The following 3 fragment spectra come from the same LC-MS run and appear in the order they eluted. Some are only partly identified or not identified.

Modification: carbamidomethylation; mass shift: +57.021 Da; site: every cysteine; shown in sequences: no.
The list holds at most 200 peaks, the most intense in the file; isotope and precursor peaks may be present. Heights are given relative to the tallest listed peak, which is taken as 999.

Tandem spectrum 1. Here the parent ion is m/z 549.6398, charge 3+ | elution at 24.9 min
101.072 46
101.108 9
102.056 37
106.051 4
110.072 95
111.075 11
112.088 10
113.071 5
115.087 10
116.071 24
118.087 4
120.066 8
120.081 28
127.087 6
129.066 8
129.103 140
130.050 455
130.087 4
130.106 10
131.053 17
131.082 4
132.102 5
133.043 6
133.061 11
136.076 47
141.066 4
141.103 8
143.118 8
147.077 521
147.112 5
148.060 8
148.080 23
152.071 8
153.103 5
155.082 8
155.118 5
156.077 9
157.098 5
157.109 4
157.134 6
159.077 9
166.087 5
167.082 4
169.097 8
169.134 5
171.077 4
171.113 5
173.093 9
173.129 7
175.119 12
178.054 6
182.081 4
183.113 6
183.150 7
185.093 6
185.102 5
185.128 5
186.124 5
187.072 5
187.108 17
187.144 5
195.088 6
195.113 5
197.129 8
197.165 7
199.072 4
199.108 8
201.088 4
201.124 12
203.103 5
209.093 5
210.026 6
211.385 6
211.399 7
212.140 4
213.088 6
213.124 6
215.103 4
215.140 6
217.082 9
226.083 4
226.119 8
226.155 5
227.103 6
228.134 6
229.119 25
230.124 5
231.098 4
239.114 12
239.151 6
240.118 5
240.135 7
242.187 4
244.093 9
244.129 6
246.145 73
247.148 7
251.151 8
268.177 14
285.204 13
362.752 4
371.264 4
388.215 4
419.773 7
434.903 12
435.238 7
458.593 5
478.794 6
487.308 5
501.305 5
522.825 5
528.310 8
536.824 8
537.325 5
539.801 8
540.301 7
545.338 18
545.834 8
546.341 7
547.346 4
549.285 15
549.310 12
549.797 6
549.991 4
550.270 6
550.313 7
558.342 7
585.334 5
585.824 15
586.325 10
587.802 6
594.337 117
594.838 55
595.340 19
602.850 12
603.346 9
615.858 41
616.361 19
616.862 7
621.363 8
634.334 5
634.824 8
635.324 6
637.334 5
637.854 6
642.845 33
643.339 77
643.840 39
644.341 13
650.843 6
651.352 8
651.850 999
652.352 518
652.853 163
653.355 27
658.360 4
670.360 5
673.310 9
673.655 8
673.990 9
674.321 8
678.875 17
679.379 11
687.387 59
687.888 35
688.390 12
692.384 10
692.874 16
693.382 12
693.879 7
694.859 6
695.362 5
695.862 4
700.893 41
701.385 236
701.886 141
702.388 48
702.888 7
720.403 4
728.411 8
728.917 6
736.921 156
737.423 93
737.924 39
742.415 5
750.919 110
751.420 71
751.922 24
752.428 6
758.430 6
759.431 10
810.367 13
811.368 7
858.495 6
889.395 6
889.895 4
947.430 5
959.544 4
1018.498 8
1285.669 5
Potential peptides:
1. KRIIGRNYADDVVQ [strong]
Share of listed intensity explained: 71%
Neutral mass: 1645.898 Da
Peak labels: y1 +Q 147.077; y2 +V 246.145; b2 +KR 285.204; b6++ 362.752; b7++ +N 419.773; b8++ +Y 501.305; b9++ +A 536.824; b10++ +D 594.337; b11++ +D 651.850; b12++ +V 701.385; b13++ +V 750.919; y1-H2O 129.066; y1-NH3 130.050; y2-H2O 228.134; y2-NH3 229.119; b2-NH3 268.177; b9-NH3++ 528.310; b10-H2O++ 585.334; b10-NH3++ 585.824; b11-NH3 1285.669; b11-H2O++ 642.845; b11-NH3++ 643.339; b12-H2O++ 692.384; b12-NH3++ 692.874; a1 101.108; internal IG-CO 143.118; internal AD-CO 159.077; internal IG 171.113; internal AD 187.072; internal DV-CO 187.108; internal DV 215.103; immonium Q 101.072; immonium R-NH3 112.088; immonium Y 136.076; y1-NH3 isotope 131.053; y1 isotope 148.080; y2-NH3 isotope 230.124; y2 isotope 247.148; b9++ isotope 537.325; b10-NH3++ isotope 586.325; b10++ isotope 594.838; b10++ 2nd isotope 595.340; b11-NH3++ isotope 643.840; b11-NH3++ 2nd isotope 644.341; b11++ isotope 652.352; b11++ 2nd isotope 652.853; b11++ 3rd isotope 653.355; b12-NH3++ isotope 693.382; b12-NH3++ 2nd isotope 693.879; b12++ isotope 701.886; b12++ 2nd isotope 702.388; b12++ 3rd isotope 702.888; b13++ isotope 751.420; b13++ 2nd isotope 751.922; b13++ 3rd isotope 752.428

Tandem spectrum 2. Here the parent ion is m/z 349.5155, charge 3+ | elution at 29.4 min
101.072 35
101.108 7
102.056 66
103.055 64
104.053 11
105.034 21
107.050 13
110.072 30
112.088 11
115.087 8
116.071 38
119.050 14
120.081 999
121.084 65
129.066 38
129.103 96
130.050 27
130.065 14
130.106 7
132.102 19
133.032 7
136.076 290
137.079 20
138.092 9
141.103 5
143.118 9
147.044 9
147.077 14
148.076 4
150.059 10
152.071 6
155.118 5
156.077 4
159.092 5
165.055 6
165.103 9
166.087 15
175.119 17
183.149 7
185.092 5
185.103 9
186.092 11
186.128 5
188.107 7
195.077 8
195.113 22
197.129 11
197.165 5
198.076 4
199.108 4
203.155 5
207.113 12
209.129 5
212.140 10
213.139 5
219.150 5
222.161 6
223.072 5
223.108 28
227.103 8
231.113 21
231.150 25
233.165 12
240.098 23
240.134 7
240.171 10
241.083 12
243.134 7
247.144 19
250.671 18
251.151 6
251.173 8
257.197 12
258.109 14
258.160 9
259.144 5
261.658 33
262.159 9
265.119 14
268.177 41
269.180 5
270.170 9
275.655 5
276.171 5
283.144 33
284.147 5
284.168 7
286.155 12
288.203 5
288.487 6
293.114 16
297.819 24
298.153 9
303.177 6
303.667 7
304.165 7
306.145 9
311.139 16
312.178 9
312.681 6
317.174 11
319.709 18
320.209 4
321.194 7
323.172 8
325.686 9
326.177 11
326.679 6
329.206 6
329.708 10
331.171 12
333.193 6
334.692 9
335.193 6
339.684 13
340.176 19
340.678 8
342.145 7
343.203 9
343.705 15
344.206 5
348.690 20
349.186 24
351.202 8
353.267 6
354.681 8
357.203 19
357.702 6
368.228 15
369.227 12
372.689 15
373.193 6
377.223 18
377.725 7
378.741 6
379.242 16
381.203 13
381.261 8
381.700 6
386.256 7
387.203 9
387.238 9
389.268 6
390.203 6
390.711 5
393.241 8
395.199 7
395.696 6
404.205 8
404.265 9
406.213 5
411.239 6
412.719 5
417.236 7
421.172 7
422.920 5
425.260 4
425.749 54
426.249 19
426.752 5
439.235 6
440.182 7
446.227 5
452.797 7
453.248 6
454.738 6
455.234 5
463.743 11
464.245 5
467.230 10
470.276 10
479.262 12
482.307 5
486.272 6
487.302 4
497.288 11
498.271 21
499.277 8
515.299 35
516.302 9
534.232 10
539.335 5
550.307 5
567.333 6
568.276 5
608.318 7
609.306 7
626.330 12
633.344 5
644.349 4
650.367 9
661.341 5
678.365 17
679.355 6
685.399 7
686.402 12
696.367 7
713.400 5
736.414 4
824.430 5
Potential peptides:
1. KKFYEQFG [very weak]
Neutral mass: 1045.525 Da
Peak labels: y2 +FG 223.108; b2 +KK 257.197; b2++ 129.103; b3 +F 404.265; b4 +Y 567.333; b4++ 284.168; b5 +E 696.367; b6 +Q 824.430; b6++ 412.719; b2-NH3 240.171; b3-H2O 386.256; b3-NH3 387.238; b4-NH3 550.307; b4-NH3++ 275.655; b5-H2O 678.365; b5-NH3 679.355; b5-H2O++ 339.684; b5-NH3++ 340.176; b6-NH3++ 404.205; a1 101.108; a4 539.335; internal EQ-H2O 240.098; internal EQ 258.109; internal YE-CO 265.119; internal KF 276.171; internal FY-CO 283.144; internal YE 293.114; internal FY 311.139; internal YEQ 421.172; internal KFY 439.235; internal FYE 440.182; internal KFYE 568.276; immonium Q 101.072; immonium E 102.056; immonium F 120.081; immonium Y 136.076; immonium F isotope 121.084; immonium Y isotope 137.079; internal FY-CO isotope 284.147; b5-NH3++ isotope 340.678

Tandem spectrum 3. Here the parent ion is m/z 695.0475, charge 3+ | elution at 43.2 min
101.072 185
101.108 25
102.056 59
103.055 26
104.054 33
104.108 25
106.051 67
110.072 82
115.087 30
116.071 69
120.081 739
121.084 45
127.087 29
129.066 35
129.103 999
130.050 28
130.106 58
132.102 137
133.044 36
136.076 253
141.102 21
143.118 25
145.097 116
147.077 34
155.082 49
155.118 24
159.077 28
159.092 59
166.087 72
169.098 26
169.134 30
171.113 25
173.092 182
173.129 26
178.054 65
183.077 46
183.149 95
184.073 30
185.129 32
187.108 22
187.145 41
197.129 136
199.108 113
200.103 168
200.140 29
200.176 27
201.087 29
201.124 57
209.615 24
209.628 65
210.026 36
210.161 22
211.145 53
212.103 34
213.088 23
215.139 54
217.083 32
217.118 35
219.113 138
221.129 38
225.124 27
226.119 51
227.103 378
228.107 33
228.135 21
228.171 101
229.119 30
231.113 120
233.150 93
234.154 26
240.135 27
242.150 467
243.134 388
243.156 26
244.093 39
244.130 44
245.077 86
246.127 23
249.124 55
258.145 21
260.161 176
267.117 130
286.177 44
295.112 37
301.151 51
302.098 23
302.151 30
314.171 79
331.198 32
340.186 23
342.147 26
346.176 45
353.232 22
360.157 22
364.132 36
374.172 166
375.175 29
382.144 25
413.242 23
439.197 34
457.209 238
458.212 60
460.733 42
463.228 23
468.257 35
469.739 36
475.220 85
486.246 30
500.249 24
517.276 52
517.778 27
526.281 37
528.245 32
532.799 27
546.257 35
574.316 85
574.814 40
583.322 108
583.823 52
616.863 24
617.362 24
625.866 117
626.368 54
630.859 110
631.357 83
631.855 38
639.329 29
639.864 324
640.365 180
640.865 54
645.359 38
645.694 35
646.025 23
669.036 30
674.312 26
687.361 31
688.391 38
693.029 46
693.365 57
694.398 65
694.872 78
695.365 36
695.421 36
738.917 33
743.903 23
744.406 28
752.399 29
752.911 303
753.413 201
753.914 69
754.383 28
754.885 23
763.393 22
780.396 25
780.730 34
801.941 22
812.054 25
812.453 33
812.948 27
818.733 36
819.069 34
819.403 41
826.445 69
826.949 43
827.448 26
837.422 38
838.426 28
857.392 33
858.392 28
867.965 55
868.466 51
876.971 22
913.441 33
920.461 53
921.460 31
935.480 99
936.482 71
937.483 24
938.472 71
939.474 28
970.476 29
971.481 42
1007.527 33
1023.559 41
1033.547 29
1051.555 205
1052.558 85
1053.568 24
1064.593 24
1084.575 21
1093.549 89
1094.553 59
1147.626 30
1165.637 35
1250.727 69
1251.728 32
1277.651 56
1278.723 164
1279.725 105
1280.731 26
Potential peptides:
1. KVPVRDPNSATLPEFTAQL [very strong]
Share of listed intensity explained: 40%
Neutral mass: 2082.121 Da
Peak labels: y1 +L 132.102; y2 +Q 260.161; y3 +A 331.198; b2 +KV 228.171; b10 1064.593; b10++ 532.799; b11 +T 1165.637; b11++ 583.322; b12 +L 1278.723; b12++ 639.864; b13++ +P 688.391; b14++ +E 752.911; b15++ +F 826.445; b16++ +T 876.971; y2-H2O 242.150; y2-NH3 243.134; y3-NH3 314.171; b2-H2O 210.161; b2-NH3 211.145; b11-H2O 1147.626; b11-H2O++ 574.316; b12-H2O++ 630.859; b14-H2O++ 743.903; b16-H2O++ 867.965; a1 101.108; a2 200.176; a12 1250.727; internal ATL 286.177; internal TAQ 301.151; internal LPE 340.186; internal PVR 353.232; internal PEF 374.172; internal PVRD 468.257; internal PEFT 475.220; internal PEFTA 546.257; internal PEFTAQ 674.312; immonium Q 101.072; immonium E 102.056; immonium F 120.081; immonium F isotope 121.084; y2-H2O isotope 243.156; internal PEF isotope 375.175; b11-H2O++ isotope 574.814; b11++ isotope 583.823; b12-H2O++ isotope 631.357; b12-H2O++ 2nd isotope 631.855; b12++ isotope 640.365; b12++ 2nd isotope 640.865; b14-H2O++ isotope 744.406; b14++ isotope 753.413; b14++ 2nd isotope 753.914; b15++ isotope 826.949; b15++ 2nd isotope 827.448; b16-H2O++ isotope 868.466; a12 isotope 1251.728; b12 isotope 1279.725; b12 2nd isotope 1280.731

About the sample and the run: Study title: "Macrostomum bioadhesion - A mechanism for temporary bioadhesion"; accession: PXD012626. Biological source: Macrostomum lignano. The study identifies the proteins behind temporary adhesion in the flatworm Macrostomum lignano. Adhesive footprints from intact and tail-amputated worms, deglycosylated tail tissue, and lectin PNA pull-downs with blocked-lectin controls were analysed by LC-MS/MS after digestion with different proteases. Conditions of this sample: strain: DV1; material: tail tissue; extract: deglycosylated. The protease used was Lys-N. Note that the data were acquired on Q Exactive with HCD fragmentation.